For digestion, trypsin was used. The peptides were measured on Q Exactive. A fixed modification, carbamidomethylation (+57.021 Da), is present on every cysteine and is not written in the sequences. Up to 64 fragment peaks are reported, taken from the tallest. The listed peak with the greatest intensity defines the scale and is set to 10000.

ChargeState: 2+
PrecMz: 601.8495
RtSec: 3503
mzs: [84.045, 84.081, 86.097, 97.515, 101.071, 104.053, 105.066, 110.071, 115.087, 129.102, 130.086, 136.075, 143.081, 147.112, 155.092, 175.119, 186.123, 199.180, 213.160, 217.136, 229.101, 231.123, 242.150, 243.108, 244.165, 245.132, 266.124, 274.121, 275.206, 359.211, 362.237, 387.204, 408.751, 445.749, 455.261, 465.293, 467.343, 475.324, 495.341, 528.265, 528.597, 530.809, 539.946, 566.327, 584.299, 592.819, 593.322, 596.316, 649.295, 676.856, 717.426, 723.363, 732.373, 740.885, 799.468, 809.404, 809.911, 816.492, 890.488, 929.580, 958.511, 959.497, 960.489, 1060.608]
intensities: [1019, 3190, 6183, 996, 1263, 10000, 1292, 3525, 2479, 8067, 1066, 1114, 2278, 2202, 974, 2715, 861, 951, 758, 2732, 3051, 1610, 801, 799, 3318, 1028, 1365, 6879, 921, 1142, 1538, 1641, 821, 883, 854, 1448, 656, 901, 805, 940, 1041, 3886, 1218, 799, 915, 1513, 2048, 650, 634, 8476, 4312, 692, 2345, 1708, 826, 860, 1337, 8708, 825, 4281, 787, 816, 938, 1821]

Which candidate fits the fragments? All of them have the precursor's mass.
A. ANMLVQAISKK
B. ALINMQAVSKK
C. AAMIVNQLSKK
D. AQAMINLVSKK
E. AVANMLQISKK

C

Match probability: 99%
What each peak is: 104.05 [imm. M], 816.49 [y7], 129.10 [y1-18], 274.12 [b3], 86.10 [imm. L/I], 717.43 [y6], 929.58 [y8], 530.81 [y9^2], 84.08 [imm. K-17], 217.14 [internal MI-28], 115.09 [a2], 143.08 [b2], 147.11 [y1], 1060.61 [y9], 387.20 [b4], 362.24 [y3], 465.29 [y8^2], 101.07 [imm. Q], 359.21 [y6^2], 130.09 [y1-17], 245.13 [internal MI], 84.05 [imm. Q-17], 275.21 [y2], 475.32 [y4], 455.26 [internal IVNQ], 799.47 [y7-17], 408.75 [y7^2], 242.15 [internal QL], 566.33 [y10^2], 243.11 [internal NQ], 213.16 [internal IV]